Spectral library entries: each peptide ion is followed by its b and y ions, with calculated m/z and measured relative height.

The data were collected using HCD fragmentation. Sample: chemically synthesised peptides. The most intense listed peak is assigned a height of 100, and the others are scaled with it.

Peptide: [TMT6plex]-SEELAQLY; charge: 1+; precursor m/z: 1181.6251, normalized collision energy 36
182.081 2 y1
317.202 11 b1
446.245 29 b2
575.287 100 b3
688.371 59 b4
759.409 43 b5
887.467 25 b6
1000.551 3 b7

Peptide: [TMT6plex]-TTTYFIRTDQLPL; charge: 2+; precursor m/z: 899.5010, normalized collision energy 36
229.155 64 y2
331.218 17 b1
342.239 2 y3
432.266 9 b2
533.313 11 b3
556.819 7 b7(2+)
664.856 100 b9(2+)
696.377 19 b4
728.885 39 b10(2+)
785.427 22 b11(2+)
833.954 5 b12(2+)
842.473 7 y7
843.445 40 b5
955.557 4 y8
956.529 13 b6
1102.625 4 y9
1213.678 5 b8
1265.689 6 y10
1328.705 8 b9
1366.737 5 y11
1467.784 9 y12
1569.847 8 b11

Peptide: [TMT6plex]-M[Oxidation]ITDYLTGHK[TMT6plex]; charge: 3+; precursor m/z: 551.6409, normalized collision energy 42
257.171 57 y2(2+)
285.682 20 y3(2+)
336.206 14 y4(2+)
376.276 100 y1
377.206 14 b1
392.748 3 y5(2+)
474.279 2 y6(2+)
490.290 10 b2
513.335 27 y2
531.793 2 y7(2+)
570.356 43 y3
591.337 4 b3
671.404 36 y4
706.364 43 b4
784.488 4 y5
869.428 12 b5
982.512 1 b6

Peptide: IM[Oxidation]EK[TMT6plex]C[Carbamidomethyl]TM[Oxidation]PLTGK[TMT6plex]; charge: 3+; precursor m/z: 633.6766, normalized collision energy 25
261.127 5 b2
372.744 35 y5(2+)
374.217 3 b4(2+)
376.276 7 y1
390.169 2 b3
433.297 29 y2
446.262 8 y6(2+)
454.233 3 b5(2+)
504.756 9 b6(2+)
534.345 57 y3
578.274 47 b7(2+)
626.800 7 b8(2+)
647.429 8 y4
683.343 16 b9(2+)
733.866 6 b10(2+)
744.482 100 y5
747.427 5 b4
755.430 3 y9(2+)
819.952 11 y10(2+)
891.517 7 y6
907.458 3 b5
1008.506 5 b6
1155.541 20 b7

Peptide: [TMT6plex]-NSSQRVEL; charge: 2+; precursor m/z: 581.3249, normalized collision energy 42
132.102 13 y1
344.213 40 b1
401.722 100 b5(2+)
431.245 44 b2
451.256 10 b6(2+)
515.778 37 b7(2+)
518.277 93 b3
644.373 7 y5
646.336 47 b4
731.405 13 y6
818.437 23 y7

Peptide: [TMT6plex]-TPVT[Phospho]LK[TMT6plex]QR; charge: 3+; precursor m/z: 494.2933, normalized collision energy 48
175.119 60 y1
303.178 8 y2
330.721 2 y3(2+)
331.218 100 b1
387.263 8 y4(2+)
428.271 2 b2
527.339 32 b3
660.435 3 y3
773.519 3 y4

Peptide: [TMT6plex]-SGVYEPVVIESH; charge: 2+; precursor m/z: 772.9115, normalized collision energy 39
156.077 87 y1
243.109 46 y2
317.202 6 b1
372.151 11 y3
374.224 13 b2
473.292 42 b3
485.235 6 y4
584.304 2 y5
636.355 35 b4
765.398 100 b5
780.425 2 y7
862.451 20 b6
961.519 36 b7
1060.588 14 b8
1173.672 2 b9

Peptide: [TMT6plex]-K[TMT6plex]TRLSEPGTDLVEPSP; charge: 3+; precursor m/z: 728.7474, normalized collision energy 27
116.071 13 y1
203.103 7 y2
300.155 37 y3
429.198 4 y4
587.371 4 b6(2+)
772.446 11 b10(2+)
828.988 15 b11(2+)
878.522 27 b12(2+)
943.043 100 b13(2+)
1035.086 12 b15(2+)

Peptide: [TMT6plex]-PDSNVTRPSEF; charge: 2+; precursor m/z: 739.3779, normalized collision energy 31
442.250 100 b2
479.214 38 y4
500.275 62 b7(2+)
643.325 25 b4
656.838 38 b10(2+)
742.393 25 b5
1036.506 38 y9

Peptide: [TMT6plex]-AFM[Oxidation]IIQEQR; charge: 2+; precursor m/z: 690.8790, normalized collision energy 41
175.119 82 y1
301.207 97 b1
303.178 100 y2
432.220 9 y3
448.276 67 b2
560.279 13 y4
595.311 28 b3
673.363 16 y5
708.395 17 b4
786.447 19 y6
821.479 4 b5

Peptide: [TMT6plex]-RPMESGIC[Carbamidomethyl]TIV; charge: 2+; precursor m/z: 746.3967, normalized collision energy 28
231.170 8 y2
332.218 1 y3
386.271 8 b1
444.234 1 b6(2+)
492.249 4 y4
500.776 4 b7(2+)
580.791 26 b8(2+)
631.315 99 b9(2+)
687.857 100 b10(2+)
743.407 3 b4
887.461 1 b6
1000.545 7 b7
1106.522 2 y10
1160.575 3 b8
1261.623 8 b9

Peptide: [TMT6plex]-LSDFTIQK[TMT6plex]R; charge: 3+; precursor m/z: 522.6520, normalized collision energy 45
175.119 49 y1
266.692 2 y2(2+)
330.721 2 y3(2+)
343.254 18 b1
387.263 3 y4(2+)
430.286 11 b2
437.787 2 y5(2+)
511.321 16 y6(2+)
532.377 2 y2
545.313 100 b3
568.835 2 y7(2+)
612.351 5 y8(2+)
660.435 3 y3
692.382 24 b4
696.419 3 b8(2+)
773.519 3 y4
793.429 16 b5
874.567 3 y5
906.513 3 b6
1021.636 3 y6
1034.572 2 b7
1136.662 2 y7
1223.695 3 y8

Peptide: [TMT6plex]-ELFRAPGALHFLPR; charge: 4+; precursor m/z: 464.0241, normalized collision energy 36
175.119 18 y1
272.172 28 y2
335.195 25 y5(2+)
359.213 7 b1
385.256 29 y3
388.237 9 b4(2+)
423.755 4 b5(2+)
427.256 1 y7(2+)
441.257 3 b10(3+)
455.767 2 y8(2+)
472.297 9 b2
490.280 1 b11(3+)
500.793 21 b7(2+)
504.293 5 y9(2+)
532.324 100 y4
536.311 78 b8(2+)
592.853 72 b9(2+)
619.365 4 b3
661.383 11 b10(2+)
669.383 19 y5
734.917 1 b11(2+)
747.938 2 y13(2+)
775.466 1 b4
782.467 2 y6
910.526 2 y8
1000.578 5 b7
1007.578 1 y9
1071.615 13 b8
1184.699 3 b9

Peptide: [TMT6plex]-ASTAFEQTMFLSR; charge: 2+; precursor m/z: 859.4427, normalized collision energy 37
175.119 96 y1
262.151 23 y2
301.207 90 b1
375.235 17 y3
388.239 56 b2
489.287 53 b3
522.303 22 y4
560.324 100 b4
653.344 19 y5
707.393 82 b5
754.392 18 y6
836.435 81 b6
882.450 48 y7
964.494 40 b7
1011.493 19 y8
1065.541 37 b8
1158.561 27 y9
1196.582 19 b9
1229.598 27 y10
1330.646 20 y11
1343.650 12 b10
1417.678 43 y12
1456.734 3 b11
1543.766 15 b12